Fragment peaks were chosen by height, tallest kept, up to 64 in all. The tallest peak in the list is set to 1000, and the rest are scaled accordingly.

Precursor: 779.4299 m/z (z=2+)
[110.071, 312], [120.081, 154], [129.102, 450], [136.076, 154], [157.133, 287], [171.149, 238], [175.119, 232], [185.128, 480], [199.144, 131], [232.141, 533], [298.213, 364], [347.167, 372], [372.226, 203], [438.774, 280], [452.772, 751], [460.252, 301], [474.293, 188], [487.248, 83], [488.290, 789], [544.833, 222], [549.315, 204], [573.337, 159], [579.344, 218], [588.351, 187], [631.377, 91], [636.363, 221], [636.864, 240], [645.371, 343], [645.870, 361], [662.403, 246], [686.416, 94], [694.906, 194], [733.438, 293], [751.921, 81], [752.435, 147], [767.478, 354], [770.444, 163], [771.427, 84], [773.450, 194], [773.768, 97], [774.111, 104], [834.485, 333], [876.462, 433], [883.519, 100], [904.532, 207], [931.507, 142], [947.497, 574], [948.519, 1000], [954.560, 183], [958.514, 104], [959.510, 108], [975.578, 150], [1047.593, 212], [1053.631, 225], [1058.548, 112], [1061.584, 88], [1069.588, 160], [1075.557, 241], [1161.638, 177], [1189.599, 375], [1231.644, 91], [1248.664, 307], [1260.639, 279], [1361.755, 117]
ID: ALLANQACSLILN[Deamidated]GR [0.99]
Formula: C66H116N20O21S
Calculated mass: 1556.8345 Da
Precursor mass error: +6.9 ppm
Matched intensity: 30%
Bonds covered: 13 of 14
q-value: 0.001
Protein match: Large ribosomal subunit protein bL17 (rplQ, B2UL54)
Precursor neutral mass: 1556.845 Da
Stretches of unproven order: A1-L2
What each peak is:
- y9, 947.497
- y2, 232.141
- b2, 185.128
- y8, 876.462
- y11, 1189.599
- y3, 347.167
- b3, 298.213
- y4, 460.252
- a2, 157.133
- y12, 1260.639
- y10, 1075.557
- y1, 175.119
- y7, 773.450
- y5, 573.337
- y6, 686.416

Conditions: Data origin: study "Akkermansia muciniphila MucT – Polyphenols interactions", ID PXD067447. This one is from Akkermansia muciniphila ATCC BAA-835. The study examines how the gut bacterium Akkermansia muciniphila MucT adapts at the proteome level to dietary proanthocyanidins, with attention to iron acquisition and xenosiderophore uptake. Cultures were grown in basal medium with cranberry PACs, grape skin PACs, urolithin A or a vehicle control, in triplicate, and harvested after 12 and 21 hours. The sample: strain: MucT (ATCC BAA-835); material: cells; medium: basal medium; treatment: vehicle control; time: 12 h. Proteins were cut into peptides with trypsin. For these measurements the instrument was Orbitrap Exploris 480 and fragmentation was done by HCD.